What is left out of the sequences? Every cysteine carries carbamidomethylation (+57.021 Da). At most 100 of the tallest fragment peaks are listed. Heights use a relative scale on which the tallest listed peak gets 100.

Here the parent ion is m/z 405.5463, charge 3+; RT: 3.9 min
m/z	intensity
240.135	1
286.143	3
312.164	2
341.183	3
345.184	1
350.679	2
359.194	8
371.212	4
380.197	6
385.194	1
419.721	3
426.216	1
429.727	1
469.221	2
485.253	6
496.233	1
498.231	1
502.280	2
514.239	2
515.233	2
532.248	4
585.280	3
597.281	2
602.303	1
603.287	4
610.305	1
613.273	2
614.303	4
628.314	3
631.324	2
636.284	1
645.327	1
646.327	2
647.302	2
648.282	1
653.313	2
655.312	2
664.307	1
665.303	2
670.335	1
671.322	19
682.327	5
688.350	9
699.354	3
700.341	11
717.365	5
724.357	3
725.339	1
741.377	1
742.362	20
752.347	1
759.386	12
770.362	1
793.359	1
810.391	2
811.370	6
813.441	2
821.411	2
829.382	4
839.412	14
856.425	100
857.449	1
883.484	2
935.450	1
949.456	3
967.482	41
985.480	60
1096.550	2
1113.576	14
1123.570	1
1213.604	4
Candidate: TKEPAGENGRR (almost certain, 99%)
Mass error: +0.6 ppm
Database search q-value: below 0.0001
Source protein: NADPH--cytochrome P450 reductase (Por, P37040)
Location: 496-506
Taxon: Mus musculus
Neutral mass: 1213.617 Da
Order not shown by the fragments: N8-R11
Assigned peaks: 341.183: b3-H2O; 359.194: b3; 371.212: y3-NH3; 380.197: y7²⁺; 419.721: y8-H2O²⁺; 485.253: y4-NH3; 502.280: y4; 614.303: y5-NH3; 631.324: y5; 670.335: y6-H2O; 671.322: y6-NH3; 688.350: y6; 741.377: y7-H2O; 742.362: y7-NH3; 759.386: y7; 839.412: y8-NH3; 967.482: y9-H2O; 985.480: y9; 1096.550: y10-NH3; 1113.576: y10

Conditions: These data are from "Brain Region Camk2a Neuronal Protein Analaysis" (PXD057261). Source organism: Mus musculus. Recorded for this sample: extract: BONCAT-labelled protein enrichment (DBCO beads). Digestion of the proteins employed trypsin. The measurements were made on timsTOF Pro.